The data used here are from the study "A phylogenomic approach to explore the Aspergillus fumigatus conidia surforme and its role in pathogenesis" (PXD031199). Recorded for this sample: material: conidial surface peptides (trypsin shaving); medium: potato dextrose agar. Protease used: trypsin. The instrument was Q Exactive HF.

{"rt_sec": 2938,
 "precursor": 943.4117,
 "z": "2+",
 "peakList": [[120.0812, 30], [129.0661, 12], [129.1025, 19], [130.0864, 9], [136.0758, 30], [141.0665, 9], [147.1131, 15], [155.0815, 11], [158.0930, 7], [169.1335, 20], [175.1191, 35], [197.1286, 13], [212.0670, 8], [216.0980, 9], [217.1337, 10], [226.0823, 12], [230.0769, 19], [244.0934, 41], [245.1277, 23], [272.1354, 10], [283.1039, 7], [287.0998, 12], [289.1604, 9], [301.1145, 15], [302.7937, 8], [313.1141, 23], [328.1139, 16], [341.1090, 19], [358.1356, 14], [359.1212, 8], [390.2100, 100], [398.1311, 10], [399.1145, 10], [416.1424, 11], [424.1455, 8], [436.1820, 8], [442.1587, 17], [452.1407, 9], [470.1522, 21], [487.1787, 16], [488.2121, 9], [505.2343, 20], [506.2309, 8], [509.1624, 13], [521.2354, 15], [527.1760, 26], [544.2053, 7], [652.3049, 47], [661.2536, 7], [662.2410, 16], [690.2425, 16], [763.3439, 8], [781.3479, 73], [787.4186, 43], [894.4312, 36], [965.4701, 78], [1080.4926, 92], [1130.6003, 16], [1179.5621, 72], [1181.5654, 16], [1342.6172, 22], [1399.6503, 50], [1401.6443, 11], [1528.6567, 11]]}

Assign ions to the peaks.
imm. F = 120.0812, b2 = 129.0661, imm. Y = 136.0758, y1-NH3 = 158.0930, y1 = 175.1191, a3 = 216.0980, b3-H2O = 226.0823, internal DN = 230.0769, b3 = 244.0934, y2-NH3 = 272.1354, internal NEG-H2O = 283.1039, internal GDN = 287.0998, y2 = 289.1604, internal NEG = 301.1145, b4-NH3 = 341.1090, b4 = 358.1356, internal DNE = 359.1212, y3 = 390.2100, internal GDNE = 416.1424, b5-NH3 = 470.1522, b5 = 487.1787, y4-NH3 = 488.2121, y4 = 505.2343, b6-NH3 = 527.1760, b6 = 544.2053, y5 = 652.3049, b7-NH3 = 690.2425, y6-H2O = 763.3439, y6 = 781.3479, y7 = 894.4312, y8 = 965.4701, y9 = 1080.4926, y10 = 1179.5621, y11 = 1342.6172, y12 = 1399.6503

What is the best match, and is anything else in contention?
  AGDNEGYVDAIEFDTNR 0.99

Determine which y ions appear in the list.
y1, y2, y3, y4, y5, y6, y7, y8, y9, y10, y11 and y12.

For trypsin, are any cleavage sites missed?
No missed cleavages.